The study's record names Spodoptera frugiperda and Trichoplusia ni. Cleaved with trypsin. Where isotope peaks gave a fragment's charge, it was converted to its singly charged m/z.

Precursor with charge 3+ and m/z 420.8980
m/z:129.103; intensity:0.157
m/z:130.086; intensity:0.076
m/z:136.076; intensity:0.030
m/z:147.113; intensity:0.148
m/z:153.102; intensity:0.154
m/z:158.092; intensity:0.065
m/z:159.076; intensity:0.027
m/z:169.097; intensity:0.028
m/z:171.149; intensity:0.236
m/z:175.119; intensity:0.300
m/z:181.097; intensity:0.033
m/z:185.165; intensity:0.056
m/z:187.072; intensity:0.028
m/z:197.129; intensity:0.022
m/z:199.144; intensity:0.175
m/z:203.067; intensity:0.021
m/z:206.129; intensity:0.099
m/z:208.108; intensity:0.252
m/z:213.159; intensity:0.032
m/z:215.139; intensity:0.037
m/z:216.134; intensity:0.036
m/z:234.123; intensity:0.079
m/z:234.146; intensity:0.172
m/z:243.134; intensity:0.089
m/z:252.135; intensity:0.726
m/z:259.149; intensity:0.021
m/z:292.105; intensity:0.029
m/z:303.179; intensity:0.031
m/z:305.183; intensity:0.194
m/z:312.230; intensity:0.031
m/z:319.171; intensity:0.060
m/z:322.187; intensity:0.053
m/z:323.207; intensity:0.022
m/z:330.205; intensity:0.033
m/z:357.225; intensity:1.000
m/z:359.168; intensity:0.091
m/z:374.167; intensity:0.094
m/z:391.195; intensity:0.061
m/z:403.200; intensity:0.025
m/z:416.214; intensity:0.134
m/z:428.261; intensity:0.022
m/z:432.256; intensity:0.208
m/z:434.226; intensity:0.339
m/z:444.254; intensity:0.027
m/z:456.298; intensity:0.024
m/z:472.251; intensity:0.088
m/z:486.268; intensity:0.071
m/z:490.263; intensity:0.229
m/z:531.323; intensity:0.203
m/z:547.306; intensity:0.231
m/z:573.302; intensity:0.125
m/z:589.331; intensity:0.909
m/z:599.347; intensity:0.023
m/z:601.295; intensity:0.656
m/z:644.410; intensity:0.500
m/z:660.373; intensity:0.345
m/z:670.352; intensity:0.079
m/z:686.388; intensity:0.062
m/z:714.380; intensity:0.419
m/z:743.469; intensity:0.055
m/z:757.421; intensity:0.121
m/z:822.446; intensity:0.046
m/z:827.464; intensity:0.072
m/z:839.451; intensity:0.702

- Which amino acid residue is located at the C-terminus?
  Lysine, K.

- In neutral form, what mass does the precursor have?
  Subtract 1.00728 from the m/z and multiply the result by 3: 1259.672 Da.

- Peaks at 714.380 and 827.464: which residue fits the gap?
  Observed difference: 113.084. Matching residue: leucine or isoleucine (L/I). Residue mass: 113.084.

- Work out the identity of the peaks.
  147.113 y1 +K; 234.146 y2 +S; 305.183 y3 +A; 434.226 y4 +E; 547.306 y5 +L; 203.067 b2 +DS; 359.168 b3 +R; 472.251 b4 +L; 601.295 b5 +E; 714.380 b6 +L; 827.464 b7 +L; 129.103 y1-H2O; 130.086 y1-NH3; 216.134 y2-H2O; 416.214 y4-H2O; 322.187 y6-NH3++; 444.254 a4; 573.302 a5; 686.388 a6; 357.225 internal-SRL; 486.268 internal-SRLE

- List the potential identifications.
  1. DSRLELLEASK (prob. 0.99)

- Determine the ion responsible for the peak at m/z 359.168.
  The identity of the m/z 359.168 peak is b3: the first 3 residues (DSR), charge 1+.

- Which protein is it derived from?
  DnaJ homolog subfamily C member 11 isoform X1 (LOC118262650, A0A9R0CV05, Spodoptera frugiperda), residues 514 to 524; the same sequence is also encoded elsewhere (other genes: 2).

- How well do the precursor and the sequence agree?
  Theory gives m/z 420.8980; the error is then 0.0 ppm.